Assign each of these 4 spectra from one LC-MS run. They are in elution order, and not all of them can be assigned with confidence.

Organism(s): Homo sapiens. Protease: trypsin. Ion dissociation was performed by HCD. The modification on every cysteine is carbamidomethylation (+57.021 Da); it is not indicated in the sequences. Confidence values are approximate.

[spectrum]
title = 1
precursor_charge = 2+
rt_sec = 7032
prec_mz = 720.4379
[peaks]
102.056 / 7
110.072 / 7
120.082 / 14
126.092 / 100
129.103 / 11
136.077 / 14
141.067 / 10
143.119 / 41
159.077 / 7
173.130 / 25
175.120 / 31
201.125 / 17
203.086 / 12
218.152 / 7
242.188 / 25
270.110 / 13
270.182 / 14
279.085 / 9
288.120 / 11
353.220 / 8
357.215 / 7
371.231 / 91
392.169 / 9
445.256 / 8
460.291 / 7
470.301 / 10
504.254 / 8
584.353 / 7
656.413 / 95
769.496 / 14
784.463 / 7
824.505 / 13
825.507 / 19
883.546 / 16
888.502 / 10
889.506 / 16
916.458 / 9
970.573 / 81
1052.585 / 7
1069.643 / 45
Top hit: [Acetyl]-SLKVSNIPVTAIR (0.85); else SLK[Acetyl]VSNIPVTAIR (0.10)
These differ only in where the modification sits.
Ion assignments (first sequence): y1 (175.120); y4 (460.291); y6 (656.413); y7 (769.496); y8 (883.546); y9 (970.573); y10 (1069.643); b3 (371.231); b4 (470.301); b7 (784.463); b3-H2O (353.220); a1 (102.056); int VT-CO (173.130); int VT (201.125); int LK (242.188)

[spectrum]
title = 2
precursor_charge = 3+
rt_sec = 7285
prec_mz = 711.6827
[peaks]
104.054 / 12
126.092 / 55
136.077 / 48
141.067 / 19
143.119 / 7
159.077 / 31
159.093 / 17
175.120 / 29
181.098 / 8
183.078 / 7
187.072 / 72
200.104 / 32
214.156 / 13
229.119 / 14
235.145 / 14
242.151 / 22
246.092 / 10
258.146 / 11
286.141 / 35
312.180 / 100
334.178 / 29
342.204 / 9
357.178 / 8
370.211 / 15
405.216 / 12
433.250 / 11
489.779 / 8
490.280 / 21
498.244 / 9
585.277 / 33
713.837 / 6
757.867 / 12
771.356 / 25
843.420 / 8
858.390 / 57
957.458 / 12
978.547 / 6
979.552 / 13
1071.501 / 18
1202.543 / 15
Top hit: GEVYK[Acetyl]AQIMNVSWSADHR (0.75); else [Acetyl]-GEVYKAQIMNVSWSADHR (0.20)
These differ only in where the modification sits.
Ion assignments (first sequence): y1 (175.120); y2 (312.180); y4 (498.244); y5 (585.277); y6 (771.356); y7 (858.390); y8 (957.458); y9 (1071.501); y10 (1202.543); y13++ (757.867); b2 (187.072); b3 (286.141); y12-NH3++ (713.837); a2 (159.077); a3 (258.146); int AQ (200.104); int K[Acetyl]A-CO (214.156); int EV (229.119); int K[Acetyl]A (242.151); int MN (246.092); int YK[Acetyl] (334.178); int K[Acetyl]AQ (370.211); int YK[Acetyl]A (405.216); int VYK[Acetyl] (433.250); imm M (104.054); imm K(ac)-NH3 (126.092); imm Y (136.077); imm K(ac) (143.119); imm W (159.093)

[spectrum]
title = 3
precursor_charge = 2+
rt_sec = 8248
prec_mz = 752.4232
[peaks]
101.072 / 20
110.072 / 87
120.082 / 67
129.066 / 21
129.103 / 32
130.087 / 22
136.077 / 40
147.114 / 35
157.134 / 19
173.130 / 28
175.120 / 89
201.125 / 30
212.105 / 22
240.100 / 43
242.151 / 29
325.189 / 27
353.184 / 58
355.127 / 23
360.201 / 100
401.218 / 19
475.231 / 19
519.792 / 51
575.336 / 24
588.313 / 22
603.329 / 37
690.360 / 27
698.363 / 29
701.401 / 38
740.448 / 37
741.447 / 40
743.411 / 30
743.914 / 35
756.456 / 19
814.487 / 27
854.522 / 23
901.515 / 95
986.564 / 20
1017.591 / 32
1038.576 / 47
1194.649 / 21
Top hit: [Gln->pyro-Glu]-QQILHSIIIDGQR (0.99)
Ion assignments: y1 (175.120); y3 (360.201); y4 (475.231); y5 (588.313); y6 (701.401); y7 (814.487); y8 (901.515); y9 (1038.576); y9++ (519.792); b2 (240.100); b3 (353.184); b5 (603.329); b6 (690.360); a2 (212.105); a3 (325.189); a5 (575.336); precursor-H2O++ (743.411); precursor-NH3++ (743.914); int SI-CO (173.130); int SI (201.125); int QI (242.151); imm Q (101.072); imm H (110.072)

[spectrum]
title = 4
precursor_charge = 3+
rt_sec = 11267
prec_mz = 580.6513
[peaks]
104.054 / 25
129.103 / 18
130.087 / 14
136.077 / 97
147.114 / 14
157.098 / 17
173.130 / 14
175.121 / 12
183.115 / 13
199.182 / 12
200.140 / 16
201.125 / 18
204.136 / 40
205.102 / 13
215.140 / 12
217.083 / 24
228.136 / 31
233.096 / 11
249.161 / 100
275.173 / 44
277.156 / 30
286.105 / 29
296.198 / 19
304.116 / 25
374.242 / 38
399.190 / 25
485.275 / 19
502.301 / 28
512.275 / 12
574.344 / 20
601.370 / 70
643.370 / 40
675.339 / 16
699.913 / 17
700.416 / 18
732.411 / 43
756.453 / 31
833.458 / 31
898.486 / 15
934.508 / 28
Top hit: LYSESILTTMVQVAGK (0.99)
Ion assignments: y1 (147.114); y2 (204.136); y3 (275.173); y4 (374.242); y5 (502.301); y6 (601.370); y7 (732.411); y8 (833.458); y9 (934.508); b2 (277.156); y1-H2O (129.103); y1-NH3 (130.087); y5-NH3 (485.275); b6-H2O (675.339); a2 (249.161); int SI-CO (173.130); int SI-H2O (183.115); int VQ-CO (200.140); int SI (201.125); int TM-CO (205.102); int LT (215.140); int SE (217.083); int VQ (228.136); int TM (233.096); int SES-H2O (286.105); int SES (304.116); imm M (104.054); imm Y (136.077)